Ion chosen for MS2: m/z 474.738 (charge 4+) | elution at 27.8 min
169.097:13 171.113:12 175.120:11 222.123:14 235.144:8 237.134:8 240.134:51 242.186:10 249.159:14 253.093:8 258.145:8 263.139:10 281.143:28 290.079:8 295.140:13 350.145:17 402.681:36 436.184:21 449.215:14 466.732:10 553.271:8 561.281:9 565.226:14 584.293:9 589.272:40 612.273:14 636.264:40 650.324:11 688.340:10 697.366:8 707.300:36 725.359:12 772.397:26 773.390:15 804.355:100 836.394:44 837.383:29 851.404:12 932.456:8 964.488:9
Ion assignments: 169.097 is b3^2; 222.123 is b2-H2O; 235.144 is VY-CO internal; 237.134 is HV internal; 240.134 is b2; 242.186 is LK internal; 253.093 is DH internal; 258.145 is y2-H2O; 263.139 is VY internal; 290.079 is EC[Carbamidomethyl] internal; 295.140 is b5^2; 350.145 is PDH internal; 402.681 is y7^2; 436.184 is y3; 449.215 is PDHV internal; 466.732 is y8^2; 561.281 is a5; 565.226 is y4; 589.272 is b5; 612.273 is PDHVY internal; 636.264 is y5; 688.340 is b6; 707.300 is y6; 725.359 is PDHVYL internal; 804.355 is y7; 851.404 is b7; 932.456 is y8; 964.488 is b8
Candidates, best first:
1. [Glu->pyro-Glu]-EKPDHVYLKPAAEC[Carbamidomethyl]EK [70%]
Measured neutral mass: 1894.923 Da

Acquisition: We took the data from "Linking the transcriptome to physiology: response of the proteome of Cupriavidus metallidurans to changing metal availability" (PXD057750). The origin of the sample is Cupriavidus metallidurans CH34. Experimental condition: medium: Tris-buffered mineral salt medium with sodium gluconate. Proteolysis: trypsin. MS instrument: Orbitrap Exploris 480 | fragmentation: HCD.